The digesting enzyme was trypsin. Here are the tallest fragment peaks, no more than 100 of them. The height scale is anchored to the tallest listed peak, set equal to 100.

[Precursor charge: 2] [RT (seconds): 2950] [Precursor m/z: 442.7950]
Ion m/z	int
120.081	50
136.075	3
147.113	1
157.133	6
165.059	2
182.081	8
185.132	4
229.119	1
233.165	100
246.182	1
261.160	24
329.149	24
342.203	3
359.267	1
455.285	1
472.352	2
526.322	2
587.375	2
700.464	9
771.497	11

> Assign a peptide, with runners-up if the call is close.
IALDLLVK (prob. 99%)

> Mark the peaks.
| m/z | ion |
|---|---|
| 147.113 | y1+ |
| 246.182 | y2+ |
| 359.267 | y3+ |
| 472.352 | y4+ |
| 587.375 | y5+ |
| 700.464 | y6+ |
| 771.497 | y7+ |
| 185.132 | b2+ |
| 526.322 | b5+ |
| 157.133 | a2+ |

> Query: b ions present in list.
b2 and b5.

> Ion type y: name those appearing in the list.
y1, y2, y3, y4, y5, y6 and y7.

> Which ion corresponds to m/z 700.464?
m/z 700.464 is due to y6+, that is, the last 6 residues (LDLLVK), charge 1+.